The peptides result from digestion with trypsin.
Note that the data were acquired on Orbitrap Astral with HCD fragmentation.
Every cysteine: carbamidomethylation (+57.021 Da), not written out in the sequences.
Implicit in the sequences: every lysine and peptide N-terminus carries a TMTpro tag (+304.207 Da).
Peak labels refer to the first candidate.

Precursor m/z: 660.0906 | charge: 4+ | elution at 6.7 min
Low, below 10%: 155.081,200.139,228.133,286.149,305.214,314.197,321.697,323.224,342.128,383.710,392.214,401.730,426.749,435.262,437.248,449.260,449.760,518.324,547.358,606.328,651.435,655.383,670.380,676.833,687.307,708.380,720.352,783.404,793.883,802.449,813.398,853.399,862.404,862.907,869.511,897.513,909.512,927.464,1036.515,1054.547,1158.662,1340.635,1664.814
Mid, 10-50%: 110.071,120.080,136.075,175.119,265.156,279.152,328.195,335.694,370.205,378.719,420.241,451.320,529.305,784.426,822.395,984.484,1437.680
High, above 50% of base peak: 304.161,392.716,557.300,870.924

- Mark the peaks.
  - y1, 175.119
- y2, 304.161
- y6, 687.307
- y12^2, 676.833
- y13^2, 720.352
- y14^2, 793.883
- y15^2, 822.395
- y16^2, 870.924
- y17^2, 927.464
- y18^2, 984.484
- b1, 420.241
- b2, 557.300
- b2^2, 279.152
- b3, 670.380
- b3^2, 335.694
- b4, 784.426
- b4^2, 392.716
- b5, 897.513
- b5^2, 449.260
- y2-18, 286.149
- y9-17, 1036.515
- y15-18^2, 813.398
- y16-17^2, 862.404
- b4-18^2, 383.710
- b13-17, 1664.814
- a2, 529.305
- a5, 869.511
- int PG, 155.081
- int IN-28, 200.139
- int IN, 228.133
- imm(H), 110.071
- imm(F), 120.080
- tag ion, 305.214
- b5^2+i, 449.760
- y16-17^2+i, 862.907

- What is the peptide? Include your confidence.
  1) DHINLPGFSGQNPLRGPNDER, near certain, 99%

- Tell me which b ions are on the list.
  b1, b2, b3, b4 and b5.

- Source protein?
  Purine nucleoside phosphorylase (PNP, P00491), residues 134 to 154.